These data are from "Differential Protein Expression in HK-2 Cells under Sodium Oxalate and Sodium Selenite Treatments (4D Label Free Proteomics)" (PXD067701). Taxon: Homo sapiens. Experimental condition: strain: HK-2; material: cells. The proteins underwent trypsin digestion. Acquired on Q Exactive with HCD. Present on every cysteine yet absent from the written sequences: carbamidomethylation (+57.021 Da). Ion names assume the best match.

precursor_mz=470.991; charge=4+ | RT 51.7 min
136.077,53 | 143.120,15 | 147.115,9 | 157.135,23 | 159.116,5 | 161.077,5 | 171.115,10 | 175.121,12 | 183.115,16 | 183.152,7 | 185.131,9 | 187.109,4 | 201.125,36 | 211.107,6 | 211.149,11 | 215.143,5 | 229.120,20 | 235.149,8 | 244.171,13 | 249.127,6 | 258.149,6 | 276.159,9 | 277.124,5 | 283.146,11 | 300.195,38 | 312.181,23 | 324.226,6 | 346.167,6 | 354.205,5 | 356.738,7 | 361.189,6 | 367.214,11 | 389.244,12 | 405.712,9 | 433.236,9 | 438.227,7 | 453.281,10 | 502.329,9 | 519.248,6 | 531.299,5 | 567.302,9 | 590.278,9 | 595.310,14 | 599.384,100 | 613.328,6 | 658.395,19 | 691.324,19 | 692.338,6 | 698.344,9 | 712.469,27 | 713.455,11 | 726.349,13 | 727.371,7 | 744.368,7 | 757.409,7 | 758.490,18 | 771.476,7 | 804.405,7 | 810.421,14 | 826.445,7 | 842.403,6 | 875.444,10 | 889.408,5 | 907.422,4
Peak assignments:
175.12 y1 +R
312.18 y2 +H
590.28 y4 +YD
691.32 y5 +T
346.17 y5^2
804.41 y6 +L
875.44 y7 +A
438.23 y7^2
229.12 b2 +EV
613.33 b5 +RPM
744.37 b6 +M
907.42 b7 +Y
211.11 b2-H2O
367.21 b3-H2O
595.31 b5-H2O
726.35 b6-H2O
889.41 b7-H2O
201.13 a2
136.08 Y immonium
Best match: EVRPMMYVALTYDHR, probability 99%
Modified residues: none | Calculated mass: 1879.9073 Da | Matched intensity: 33% | Bond coverage: 10 of 14 | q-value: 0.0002 | Peptide ends: one end was not made by the enzyme | Order taken from the database: E1-V2, R3-M5, Y12-D13